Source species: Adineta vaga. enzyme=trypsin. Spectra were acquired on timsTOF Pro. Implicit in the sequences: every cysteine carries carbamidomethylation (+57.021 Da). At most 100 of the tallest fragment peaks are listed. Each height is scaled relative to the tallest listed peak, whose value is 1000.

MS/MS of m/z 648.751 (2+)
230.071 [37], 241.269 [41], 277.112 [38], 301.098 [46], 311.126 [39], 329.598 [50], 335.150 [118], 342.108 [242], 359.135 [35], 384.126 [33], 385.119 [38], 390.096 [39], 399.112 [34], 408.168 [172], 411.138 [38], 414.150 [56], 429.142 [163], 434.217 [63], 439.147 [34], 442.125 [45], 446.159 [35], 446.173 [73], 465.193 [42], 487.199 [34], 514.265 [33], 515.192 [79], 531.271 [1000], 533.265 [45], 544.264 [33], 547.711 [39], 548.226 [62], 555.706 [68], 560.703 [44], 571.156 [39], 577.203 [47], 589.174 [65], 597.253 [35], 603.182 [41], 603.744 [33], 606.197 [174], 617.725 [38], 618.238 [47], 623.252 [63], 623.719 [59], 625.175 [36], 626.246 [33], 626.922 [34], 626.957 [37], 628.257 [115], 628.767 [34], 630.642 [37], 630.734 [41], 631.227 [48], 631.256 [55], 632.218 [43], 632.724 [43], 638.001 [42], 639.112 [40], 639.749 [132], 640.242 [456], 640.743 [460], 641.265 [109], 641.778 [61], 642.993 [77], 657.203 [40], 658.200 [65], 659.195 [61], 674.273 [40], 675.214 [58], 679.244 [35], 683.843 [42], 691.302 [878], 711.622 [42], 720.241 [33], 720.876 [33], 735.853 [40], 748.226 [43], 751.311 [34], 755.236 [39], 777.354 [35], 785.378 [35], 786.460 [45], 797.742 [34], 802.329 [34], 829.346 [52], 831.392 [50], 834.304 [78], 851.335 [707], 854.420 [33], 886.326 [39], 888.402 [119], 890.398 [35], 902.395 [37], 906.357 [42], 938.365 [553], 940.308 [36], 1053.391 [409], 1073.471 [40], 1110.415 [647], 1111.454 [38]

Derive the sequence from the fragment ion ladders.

Precursor at m/z 648.751 and 2+, hence neutral mass 1295.487 Da.

The y series is read from the C-terminus and starts from water plus a proton (19.018):
y2 335.150: +316.132 = a mass that would fit C(+57.02) + R
y3 434.217: +99.067 = V
y4 531.271: +97.054 = P
y5 691.302: +160.031 = C(+57.02)
y6 851.335: +160.033 = C(+57.02)
y7 938.365: +87.030 = S
y8 1053.391: +115.026 = D
y9 1110.415: +57.024 = G
Intact peptide (MH+) less the final y ion: 186.08 = W

The b series goes from the N-terminus, and its starting value is a proton (1.007):
b? 359.135: +358.128 = residues left unassigned
b? 606.197: +247.062 = a mass that would fit C(+57.02) + S

Partial sequence: WGDSCCPV{316.132}.

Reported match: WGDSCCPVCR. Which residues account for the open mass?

C(cam)R accounts for the 316.132 gap (calc. 316.132).
Whole peptide: calculated 1295.485 Da, measured 1295.487.

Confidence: firm
Explained peaks: y4 = 531.271; y5 = 691.302; y6 = 851.335; y9 = 1110.415; y7 = 938.365; p-NH3 2+ M+1 = 640.743; p-NH3 2+ = 640.242; y8 = 1053.391; b5 = 606.197; p-H2O 2+ = 639.749; y2 = 335.150; y6-NH3 = 834.304; y9 2+ = 555.706; y3 = 434.217; b6-H2O = 748.226; y5-NH3 = 674.273; b3 = 359.135